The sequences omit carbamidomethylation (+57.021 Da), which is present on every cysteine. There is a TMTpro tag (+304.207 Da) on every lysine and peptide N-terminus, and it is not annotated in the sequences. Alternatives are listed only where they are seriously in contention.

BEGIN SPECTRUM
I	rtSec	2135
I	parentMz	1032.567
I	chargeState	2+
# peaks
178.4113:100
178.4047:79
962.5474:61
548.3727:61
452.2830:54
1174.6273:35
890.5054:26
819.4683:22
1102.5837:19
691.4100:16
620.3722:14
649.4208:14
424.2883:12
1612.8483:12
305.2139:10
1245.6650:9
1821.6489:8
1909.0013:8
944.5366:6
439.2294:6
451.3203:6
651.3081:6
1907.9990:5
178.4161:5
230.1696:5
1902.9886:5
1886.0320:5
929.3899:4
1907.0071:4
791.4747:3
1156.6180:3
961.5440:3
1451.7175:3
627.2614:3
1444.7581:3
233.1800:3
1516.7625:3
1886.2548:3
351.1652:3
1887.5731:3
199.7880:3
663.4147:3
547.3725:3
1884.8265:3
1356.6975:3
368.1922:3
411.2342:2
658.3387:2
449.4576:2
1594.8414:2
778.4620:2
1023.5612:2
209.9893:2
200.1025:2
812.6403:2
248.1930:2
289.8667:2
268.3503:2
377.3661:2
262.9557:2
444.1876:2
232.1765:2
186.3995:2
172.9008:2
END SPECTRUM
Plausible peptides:
#1 FPAAQAPDPSETPK (prob. 99%)
Modifications: only the fixed ones; Matched intensity: 59%; Backbone bonds with an ion: 10 of 13; Protein match: Actin-binding LIM protein 1 (ABLIM1, O14639); Protein's organism: Homo sapiens; Residues the ladder does not order: P2-A3, P7-D8, P9-S10
Annotated peaks: 962.5474 [y6], 548.3727 [y2], 452.2830 [b1], 1174.6273 [y8], 890.5054 [b6], 819.4683 [b5], 1102.5837 [b8], 691.4100 [b4], 620.3722 [b3], 649.4208 [y3], 424.2883 [a1], 1612.8483 [y13], 305.2139 [whole tag], 1245.6650 [y9], 944.5366 [y6-H2O], 439.2294 [int PAAQA], 451.3203 [y1], 791.4747 [a5], 1156.6180 [y8-H2O], 627.2614 [int PDPSET], 1444.7581 [y11], 1516.7625 [b12], 663.4147 [a4], 1356.6975 [y10-NH3], 368.1922 [int PAAQ], 1594.8414 [y13-H2O], 778.4620 [y4], 1023.5612 [parent-H2O^2+], 200.1025 [int AQ]

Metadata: organism=Homo sapiens. Conditions of this sample: strain: HCT116; material: cell lysate; extract: soluble fraction after 48-58 °C heat gradient; multiplexed treatments: water control, O-acetyl-ADP-ribose, ADP-ribose, nicotinamide, NAD, AMP (1 mM each). Peptides were generated by digestion with trypsin. Spectra were acquired by HCD fragmentation; the instrument was Orbitrap Fusion Lumos.